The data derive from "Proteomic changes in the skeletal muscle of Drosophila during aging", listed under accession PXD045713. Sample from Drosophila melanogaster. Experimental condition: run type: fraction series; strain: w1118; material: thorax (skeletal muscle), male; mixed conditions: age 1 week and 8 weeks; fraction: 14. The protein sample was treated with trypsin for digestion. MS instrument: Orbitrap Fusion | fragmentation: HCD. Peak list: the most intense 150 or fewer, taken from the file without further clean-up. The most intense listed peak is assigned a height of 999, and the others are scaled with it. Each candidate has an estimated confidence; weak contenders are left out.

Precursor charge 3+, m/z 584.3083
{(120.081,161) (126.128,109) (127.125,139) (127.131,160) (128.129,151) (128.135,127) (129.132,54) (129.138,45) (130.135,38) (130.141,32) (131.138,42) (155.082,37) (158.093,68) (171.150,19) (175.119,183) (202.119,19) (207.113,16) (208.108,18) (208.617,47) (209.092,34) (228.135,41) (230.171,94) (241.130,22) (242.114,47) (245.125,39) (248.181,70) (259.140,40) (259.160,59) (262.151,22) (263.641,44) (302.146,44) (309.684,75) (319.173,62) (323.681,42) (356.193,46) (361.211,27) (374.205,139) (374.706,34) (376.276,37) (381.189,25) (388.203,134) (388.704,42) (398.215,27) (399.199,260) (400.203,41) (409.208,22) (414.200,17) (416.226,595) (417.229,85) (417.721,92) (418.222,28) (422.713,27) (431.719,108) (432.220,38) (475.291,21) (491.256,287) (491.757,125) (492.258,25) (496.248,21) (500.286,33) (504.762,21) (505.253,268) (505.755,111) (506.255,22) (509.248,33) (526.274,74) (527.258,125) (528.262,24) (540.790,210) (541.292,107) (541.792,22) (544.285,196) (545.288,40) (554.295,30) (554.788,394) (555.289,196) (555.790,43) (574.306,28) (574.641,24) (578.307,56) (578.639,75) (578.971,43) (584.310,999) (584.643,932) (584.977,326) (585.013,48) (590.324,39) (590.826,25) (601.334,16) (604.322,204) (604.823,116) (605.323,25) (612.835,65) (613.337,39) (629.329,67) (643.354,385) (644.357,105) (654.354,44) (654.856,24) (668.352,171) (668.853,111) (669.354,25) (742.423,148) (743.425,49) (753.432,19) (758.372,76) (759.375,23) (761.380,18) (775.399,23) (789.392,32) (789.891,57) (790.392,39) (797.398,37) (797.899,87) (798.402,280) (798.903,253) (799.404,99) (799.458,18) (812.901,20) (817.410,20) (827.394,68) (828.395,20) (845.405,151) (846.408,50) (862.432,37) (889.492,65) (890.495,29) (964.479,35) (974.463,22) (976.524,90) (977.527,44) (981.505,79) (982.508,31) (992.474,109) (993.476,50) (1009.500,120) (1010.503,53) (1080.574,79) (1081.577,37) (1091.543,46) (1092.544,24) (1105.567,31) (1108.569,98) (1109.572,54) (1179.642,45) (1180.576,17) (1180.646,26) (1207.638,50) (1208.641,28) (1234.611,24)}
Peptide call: (+229.16)-MREESFVVQPGSR
Probability: 0.99
Competing matches: n/a
PTMs: a TMT 6/10/11-plex tag on the N-terminus | Monoisotopic mass: 1749.9035 Da | Mass error: -0.2 ppm | Explained intensity: 77% | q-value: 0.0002 | From protein: Phenoloxidase 2 (PPO2, Q9V521) | Species: Drosophila melanogaster | Neutral mass: 1749.903 Da
Ions assigned: 120.081 is imm(F); 126.128 is reporter; 127.125 is reporter; 127.131 is reporter; 128.129 is reporter; 128.135 is reporter; 129.132 is reporter; 129.138 is reporter; 130.135 is reporter; 130.141 is reporter; 131.138 is reporter; 155.082 is internal PG; 158.093 is y1-17; 175.119 is y1; 208.617 is y4^2; 228.135 is internal VQ; 230.171 is intact tag; 242.114 is internal PGS; 245.125 is y2-17; 259.160 is b2^2; 262.151 is y2; 263.641 is y5-18^2; 302.146 is y3-17; 319.173 is y3; 323.681 is b3^2; 361.211 is b1; 388.203 is b4^2; 388.704 is b4^2 isotope; 398.215 is y4-18; 399.199 is y4-17; 400.203 is y4-17 isotope; 416.226 is y4; 417.229 is y4 isotope; 422.713 is b5-18^2; 431.719 is b5^2; 432.220 is b5^2 isotope; 496.248 is b6-18^2; 500.286 is b2-17; 505.253 is b6^2; 505.755 is b6^2 isotope; 506.255 is b6^2 2nd isotope; 526.274 is y5-18; 527.258 is y5-17; 528.262 is y5-17 isotope; 544.285 is y5; 545.288 is y5 isotope; 554.788 is b7^2; 555.289 is b7^2 isotope; 555.790 is b7^2 2nd isotope; 578.307 is parent-18^3; 578.639 is parent-17^3; 578.971 is parent-17^3 isotope; 584.310 is parent^3; 584.643 is parent^3 isotope; 584.977 is parent^3 2nd isotope; 604.322 is b8^2; 604.823 is b8^2 isotope; 605.323 is b8^2 2nd isotope; 629.329 is b3-17; 643.354 is y6; 644.357 is y6 isotope; 668.352 is b9^2; 668.853 is b9^2 isotope; 669.354 is b9^2 2nd isotope; 742.423 is y7; 743.425 is y7 isotope; 758.372 is b4-17; 759.375 is b4-17 isotope; 775.399 is b4; 845.405 is b5-17; 846.408 is b5-17 isotope; 862.432 is b5; 889.492 is y8; 890.495 is y8 isotope; 976.524 is y9; 977.527 is y9 isotope; 981.505 is a6; 982.508 is a6 isotope; 992.474 is b6-17; 993.476 is b6-17 isotope; 1009.500 is b6; 1010.503 is b6 isotope; 1080.574 is a7; 1081.577 is a7 isotope; 1091.543 is b7-17; 1092.544 is b7-17 isotope; 1105.567 is y10; 1108.569 is b7; 1109.572 is b7 isotope; 1179.642 is a8; 1180.646 is a8 isotope; 1207.638 is b8; 1208.641 is b8 isotope; 1234.611 is y11